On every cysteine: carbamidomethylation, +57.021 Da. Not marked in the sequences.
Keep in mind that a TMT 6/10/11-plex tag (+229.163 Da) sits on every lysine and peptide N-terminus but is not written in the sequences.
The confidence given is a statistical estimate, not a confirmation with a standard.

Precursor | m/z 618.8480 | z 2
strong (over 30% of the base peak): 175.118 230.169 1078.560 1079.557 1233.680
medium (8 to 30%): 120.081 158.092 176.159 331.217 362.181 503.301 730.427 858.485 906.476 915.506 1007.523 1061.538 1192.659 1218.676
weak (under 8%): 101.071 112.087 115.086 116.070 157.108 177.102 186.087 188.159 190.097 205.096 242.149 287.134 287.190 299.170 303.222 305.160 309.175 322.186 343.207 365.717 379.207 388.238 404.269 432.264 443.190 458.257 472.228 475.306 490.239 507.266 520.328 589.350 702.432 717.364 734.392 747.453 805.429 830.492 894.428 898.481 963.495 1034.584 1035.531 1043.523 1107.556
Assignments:
y1 +R 175.118
y2 +F 322.186
y3 +G 379.207
y4 +Q 507.266
y6 +NL 734.392
y7 +A 805.429
y8 +T 906.476
b1 +T 331.217
b2 +T 432.264
b3 +A 503.301
b5 +NL 730.427
b6 +Q 858.485
b7 +G 915.506
y1-18 157.108
y1-17 158.092
y2-17 305.160
y3-17 362.181
y4-17 490.239
y6-17 717.364
b7-17 898.481
a1 303.222
a2 404.269
a3 475.306
a5 702.432
a6 830.492
int(TAN) 287.134
int(ANL) 299.170
immonium Q 101.071
immonium R-17 112.087
immonium F 120.081
intact tag 230.169
What it could be: {"TTANLQGFR": "confident, 99%"}
PTMs: only the fixed ones
Elemental formula: C51[13C]4H90N15[15N]O16
Precursor error: -0.9 ppm
Explained intensity: 47%
Bond coverage: 7 of 8
Source protein: Class II aldolase/adducin N-terminal domain-containing protein (NEMVEDRAFT_v1g204900, A7S0I0)
Neutral mass: 1235.681 Da
Order not fixed by the main ion series: N4-L5

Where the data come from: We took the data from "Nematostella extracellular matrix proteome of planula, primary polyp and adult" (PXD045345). The sample analysed here came from Nematostella vectensis. Experimental condition: material: decellularized mesoglea (extracellular matrix). Protease: trypsin. Measurements were performed with Q Exactive as the instrument.